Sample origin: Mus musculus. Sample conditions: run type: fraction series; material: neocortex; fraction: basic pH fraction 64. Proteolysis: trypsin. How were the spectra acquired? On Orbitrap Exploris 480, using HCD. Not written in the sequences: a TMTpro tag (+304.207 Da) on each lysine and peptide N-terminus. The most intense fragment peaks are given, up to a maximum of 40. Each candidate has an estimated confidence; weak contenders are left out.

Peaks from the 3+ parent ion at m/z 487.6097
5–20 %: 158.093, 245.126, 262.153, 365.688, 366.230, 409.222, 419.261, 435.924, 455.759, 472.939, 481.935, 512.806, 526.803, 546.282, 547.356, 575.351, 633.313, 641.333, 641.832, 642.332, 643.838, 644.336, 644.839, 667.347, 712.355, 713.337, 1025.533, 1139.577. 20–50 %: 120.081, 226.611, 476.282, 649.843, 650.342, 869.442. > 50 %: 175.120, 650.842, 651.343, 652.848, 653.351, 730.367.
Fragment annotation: 175.120 is y1, 262.153 is y2, 409.222 is y3, 546.282 is y4, 633.313 is y5, 730.367 is y6, 365.688 is y6++, 419.261 is b1, 476.282 is b2, 575.351 is b3, 366.230 is b4++, 526.803 is b7++, 158.093 is y1-NH3, 245.126 is y2-NH3, 712.355 is y6-H2O, 713.337 is y6-NH3, 869.442 is y7-NH3, 1025.533 is y9-NH3, 547.356 is a3, 481.935 is parent-NH3+++, 120.081 is imm. F
Peptide: NGVRPSHFSR (0.99)
Monoisotopic mass: 1459.7969 Da
Precursor mass error: +7.1 ppm
Bond coverage: 9 of 9
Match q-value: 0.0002
Protein: Small ribosomal subunit protein eS19 (Rps19, Q9CZX8)
Residues the ladder does not order: none